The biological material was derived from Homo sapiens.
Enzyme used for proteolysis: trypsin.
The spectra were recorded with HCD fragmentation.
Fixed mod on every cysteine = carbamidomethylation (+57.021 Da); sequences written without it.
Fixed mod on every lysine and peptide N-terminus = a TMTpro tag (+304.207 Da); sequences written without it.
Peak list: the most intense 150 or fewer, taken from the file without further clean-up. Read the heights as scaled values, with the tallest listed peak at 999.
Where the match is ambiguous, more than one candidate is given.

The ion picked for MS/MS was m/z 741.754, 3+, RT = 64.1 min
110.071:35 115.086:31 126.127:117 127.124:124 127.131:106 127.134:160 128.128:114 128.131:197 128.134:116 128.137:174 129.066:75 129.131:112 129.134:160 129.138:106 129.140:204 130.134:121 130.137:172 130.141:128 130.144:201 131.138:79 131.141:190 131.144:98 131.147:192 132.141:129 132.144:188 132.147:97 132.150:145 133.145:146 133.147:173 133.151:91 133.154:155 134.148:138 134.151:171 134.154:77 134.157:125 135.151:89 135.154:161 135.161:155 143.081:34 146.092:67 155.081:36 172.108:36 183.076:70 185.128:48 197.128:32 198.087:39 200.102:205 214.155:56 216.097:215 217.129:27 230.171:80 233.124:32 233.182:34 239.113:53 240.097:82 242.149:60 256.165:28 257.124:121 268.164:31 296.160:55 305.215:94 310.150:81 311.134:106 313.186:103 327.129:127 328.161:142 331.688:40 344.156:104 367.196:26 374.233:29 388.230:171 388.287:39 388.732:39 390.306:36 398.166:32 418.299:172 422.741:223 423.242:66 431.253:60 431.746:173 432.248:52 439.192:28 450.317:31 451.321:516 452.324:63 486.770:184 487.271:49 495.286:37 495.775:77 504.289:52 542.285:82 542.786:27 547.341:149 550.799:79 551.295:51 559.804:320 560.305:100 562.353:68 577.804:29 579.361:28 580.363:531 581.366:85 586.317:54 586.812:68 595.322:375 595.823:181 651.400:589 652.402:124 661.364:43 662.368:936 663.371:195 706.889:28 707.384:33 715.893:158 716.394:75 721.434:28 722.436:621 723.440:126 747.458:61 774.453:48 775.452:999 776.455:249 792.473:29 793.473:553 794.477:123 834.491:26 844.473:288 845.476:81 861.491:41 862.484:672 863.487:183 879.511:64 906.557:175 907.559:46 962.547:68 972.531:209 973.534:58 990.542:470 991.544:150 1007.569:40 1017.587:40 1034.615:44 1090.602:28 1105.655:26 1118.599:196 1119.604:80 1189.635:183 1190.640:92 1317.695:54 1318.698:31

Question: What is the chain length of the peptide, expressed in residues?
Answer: Its length is 15 residues.

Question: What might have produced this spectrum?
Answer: IEDLSQQAQLAAAEK [99%]

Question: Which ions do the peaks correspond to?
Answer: y_1 = 451.321, y_2 = 580.363, y_3 = 651.400, y_4 = 722.436, y_5 = 793.473, y_6 = 906.557, y_7 = 1034.615, y_8 = 1105.655, b_1 = 418.299, b_2 = 547.341, b_3 = 662.368, b_4 = 775.452, b_5 = 862.484, b_6 = 990.542, b_7 = 1118.599, b_8 = 1189.635, b_9 = 1317.695, y_2-H2O = 562.353, y_7-NH3 = 1017.587, y_11-H2O^2 = 715.893, b_5-H2O = 844.473, b_6-H2O = 972.531, a_1 = 390.306, a_4 = 747.458, a_5 = 834.491, a_6 = 962.547, a_7 = 1090.602, int. AA-CO = 115.086, int. AA = 143.081, int. QA-CO = 172.108, int. LA = 185.128, int. SQ-H2O = 198.087, int. QA = 200.102, int. QL-CO = 214.155, int. SQ = 216.097, int. QL = 242.149, int. LAA = 256.165, int. QQ = 257.124, int. AQL = 313.186, int. QQA = 328.161, int. SQQ = 344.156, tag ion = 305.215, tag reporter = 126.127, tag reporter = 127.124, tag reporter = 127.131, tag reporter = 127.134, tag reporter = 128.128, tag reporter = 128.131, tag reporter = 128.134, tag reporter = 128.137, tag reporter = 129.131, tag reporter = 129.134, tag reporter = 129.138, tag reporter = 129.140, tag reporter = 130.134, tag reporter = 130.137, tag reporter = 130.141, tag reporter = 130.144, tag reporter = 131.138, tag reporter = 131.141, tag reporter = 131.144, tag reporter = 131.147, tag reporter = 132.141, tag reporter = 132.144, tag reporter = 132.147, tag reporter = 132.150, tag reporter = 133.145, tag reporter = 133.147, tag reporter = 133.151, tag reporter = 133.154, tag reporter = 134.148, tag reporter = 134.151, tag reporter = 134.154, tag reporter = 134.157, tag reporter = 135.151, tag reporter = 135.154, tag reporter = 135.161, y_1 13C = 452.324, y_2 13C = 581.366, y_3 13C = 652.402, b_3 13C = 663.371, y_11-H2O^2 13C = 716.394, y_4 13C = 723.440, b_4 13C = 776.455, y_5 13C = 794.477, b_5-H2O 13C = 845.476, b_5 13C = 863.487, y_6 13C = 907.559, b_6-H2O 13C = 973.534, b_6 13C = 991.544, b_7 13C = 1119.604, b_8 13C = 1190.640, b_9 13C = 1318.698

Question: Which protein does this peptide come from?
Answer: Nascent polypeptide-associated complex subunit alpha (NACA, Q13765), residues 128 to 142.

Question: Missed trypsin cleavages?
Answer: Zero missed sites.

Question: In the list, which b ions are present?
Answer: b1, b2, b3, b4, b5, b6, b7, b8 and b9.